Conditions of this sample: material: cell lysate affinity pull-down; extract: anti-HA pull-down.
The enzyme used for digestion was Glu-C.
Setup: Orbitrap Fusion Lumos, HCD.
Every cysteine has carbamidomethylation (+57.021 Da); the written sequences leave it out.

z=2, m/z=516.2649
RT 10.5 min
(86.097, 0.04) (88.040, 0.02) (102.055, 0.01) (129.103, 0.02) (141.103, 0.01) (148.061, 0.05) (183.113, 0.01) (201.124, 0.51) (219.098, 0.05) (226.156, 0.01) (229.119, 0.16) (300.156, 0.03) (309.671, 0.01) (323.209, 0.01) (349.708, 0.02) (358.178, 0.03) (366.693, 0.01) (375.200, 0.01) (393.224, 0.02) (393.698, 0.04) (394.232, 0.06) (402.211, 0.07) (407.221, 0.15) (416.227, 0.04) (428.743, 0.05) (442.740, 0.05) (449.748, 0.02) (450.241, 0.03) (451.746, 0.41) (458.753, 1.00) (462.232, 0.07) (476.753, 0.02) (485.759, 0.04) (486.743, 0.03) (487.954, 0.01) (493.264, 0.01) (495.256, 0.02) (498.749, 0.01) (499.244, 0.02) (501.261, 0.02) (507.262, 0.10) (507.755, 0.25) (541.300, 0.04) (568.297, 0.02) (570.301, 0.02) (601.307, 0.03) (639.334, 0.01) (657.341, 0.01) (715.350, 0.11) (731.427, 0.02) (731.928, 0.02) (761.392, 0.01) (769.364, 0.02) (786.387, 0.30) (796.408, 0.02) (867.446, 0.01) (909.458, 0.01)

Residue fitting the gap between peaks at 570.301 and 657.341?
The separation is 87.040, consistent with serine (S) at residue mass 87.032.

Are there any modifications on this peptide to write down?
Modifications to report: none.

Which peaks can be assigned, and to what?
y1 (148.061); y2 (219.098); y3 (375.200); y4 (462.232); y5++ (309.671); y6++ (366.693); y7++ (402.211); y8++ (458.753); b2 (229.119); b3 (300.156); b5 (570.301); b6 (657.341); b7++ (407.221); b8++ (442.740); y5-NH3 (601.307); y6-NH3 (715.350); y7-NH3 (786.387); y7-NH3++ (393.698); y8-H2O++ (449.748); y8-NH3++ (450.241); b7-NH3 (796.408); b8-NH3 (867.446); a1 (88.040); a2 (201.124); prec-H2O++ (507.262); prec-NH3++ (507.755); imm L/I (86.097); imm E (102.055)

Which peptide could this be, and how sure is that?
  DIANRSRAE (99%)

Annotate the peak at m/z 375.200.
The ion y3 accounts for m/z 375.200: the last 3 residues (RAE), charge 1+.